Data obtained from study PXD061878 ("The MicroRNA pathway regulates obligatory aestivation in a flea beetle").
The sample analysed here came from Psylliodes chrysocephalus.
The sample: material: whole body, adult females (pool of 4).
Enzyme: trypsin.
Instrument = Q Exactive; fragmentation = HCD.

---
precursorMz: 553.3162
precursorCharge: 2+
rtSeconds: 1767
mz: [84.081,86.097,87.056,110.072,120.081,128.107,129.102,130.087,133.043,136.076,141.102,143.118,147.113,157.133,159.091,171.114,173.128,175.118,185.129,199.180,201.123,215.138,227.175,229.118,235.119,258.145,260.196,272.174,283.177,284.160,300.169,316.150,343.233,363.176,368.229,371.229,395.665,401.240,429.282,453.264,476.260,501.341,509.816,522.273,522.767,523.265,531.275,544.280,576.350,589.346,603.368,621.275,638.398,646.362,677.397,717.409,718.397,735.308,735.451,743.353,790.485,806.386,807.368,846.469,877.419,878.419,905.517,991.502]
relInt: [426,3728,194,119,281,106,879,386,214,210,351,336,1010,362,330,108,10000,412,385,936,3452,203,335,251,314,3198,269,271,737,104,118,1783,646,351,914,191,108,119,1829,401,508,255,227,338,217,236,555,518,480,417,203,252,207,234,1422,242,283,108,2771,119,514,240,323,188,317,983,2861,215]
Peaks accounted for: 147.11 [y1 +K]; 429.28 [y4 +PGK]; 576.35 [y5 +F]; 677.40 [y6 +T]; 790.49 [y7 +I]; 905.52 [y8 +D]; 201.12 [b2 +SI]; 316.15 [b3 +D]; 129.10 [y1-H2O]; 130.09 [y1-NH3]; 173.13 [a2]; 215.14 [int(IT)]; 229.12 [int(ID)]; 283.18 [int(PGK)]; 84.08 [immonium K-NH3]; 86.10 [immonium L/I]; 120.08 [immonium F]
First choice: SIDITFPGKK
Est. probability: 0.99
Lower-ranked matches: none close
Precursor error: -0.1 ppm
Explained intensity: 59%
Bonds covered: 6 of 9
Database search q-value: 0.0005
Protein match: Glucosidase II subunit alpha (PSYICH_LOCUS11593, A0A9P0GJ09)
Position in protein: 625-634
Organism: Psylliodes chrysocephalus
Measured neutral mass: 1104.618 Da
Another precursor seems to contribute: SLGLPHQIIK (2+), giving 258.15 [b3]; 260.20 [y2]; 371.23 [b4]; 501.34 [y4]; 638.40 [y5]; 735.45 [y6]